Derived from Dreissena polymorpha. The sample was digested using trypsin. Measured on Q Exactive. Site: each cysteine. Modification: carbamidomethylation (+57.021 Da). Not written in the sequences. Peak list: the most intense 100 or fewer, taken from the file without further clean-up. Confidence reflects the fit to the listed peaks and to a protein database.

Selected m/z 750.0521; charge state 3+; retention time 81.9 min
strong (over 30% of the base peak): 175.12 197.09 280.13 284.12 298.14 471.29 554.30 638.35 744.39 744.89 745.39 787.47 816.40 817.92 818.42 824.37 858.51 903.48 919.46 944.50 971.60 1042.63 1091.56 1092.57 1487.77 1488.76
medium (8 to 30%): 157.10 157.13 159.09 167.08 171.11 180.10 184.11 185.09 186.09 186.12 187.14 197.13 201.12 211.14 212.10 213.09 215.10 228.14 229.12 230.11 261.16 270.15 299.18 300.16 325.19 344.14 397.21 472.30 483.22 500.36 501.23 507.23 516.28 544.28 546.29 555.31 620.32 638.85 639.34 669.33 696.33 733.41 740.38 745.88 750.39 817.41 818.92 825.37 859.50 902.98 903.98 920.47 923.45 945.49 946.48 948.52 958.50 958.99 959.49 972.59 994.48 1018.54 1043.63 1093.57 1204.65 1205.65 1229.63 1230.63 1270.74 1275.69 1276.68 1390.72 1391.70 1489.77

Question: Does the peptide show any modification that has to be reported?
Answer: Yes. The peptide carries the following: acetylation on the N-terminus.

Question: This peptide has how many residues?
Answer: Residue count: 19.

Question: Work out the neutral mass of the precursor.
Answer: 2247.134 Da, where the mass equals 3 times (m/z − 1.00728).

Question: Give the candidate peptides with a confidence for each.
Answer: [Acetyl]-ATTQGLFPDALFKFDHLER (confidence 99%)

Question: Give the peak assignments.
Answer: 175.12 [y1], 554.30 [y4], 669.33 [y5], 816.40 [y6], 944.50 [y7], 1091.56 [y8], 546.29 [y8^2+], 1204.65 [y9], 1275.69 [y10], 638.35 [y10^2+], 1390.72 [y11], 1487.77 [y12], 744.39 [y12^2+], 817.92 [y13^2+], 902.98 [y15^2+], 215.10 [b2], 501.23 [b5], 958.50 [y16-17^2+], 197.09 [b2-18], 298.14 [b3-18], 483.22 [b5-18], 284.12 [int. PDA], 300.16 [int. DAL], 397.21 [int. PDAL], 544.28 [int. PDALF], 555.31 [y4 iso1], 638.85 [y10^2+ iso1], 744.89 [y12^2+ iso1], 745.39 [y12^2+ iso2], 817.41 [y6 iso1], 818.42 [y13^2+ iso1], 818.92 [y13^2+ iso2], 903.48 [y15^2+ iso1], 903.98 [y15^2+ iso2], 958.99 [y16-17^2+ iso1], 959.49 [y16-17^2+ iso2], 1092.57 [y8 iso1], 1093.57 [y8 iso2], 1205.65 [y9 iso1], 1276.68 [y10 iso1], 1488.76 [y12 iso1], 1489.77 [y12 iso2]

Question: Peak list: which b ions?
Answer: b2 and b5.

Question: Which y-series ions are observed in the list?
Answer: y1, y4, y5, y6, y7, y8, y9, y10, y11, y12, y13 and y15.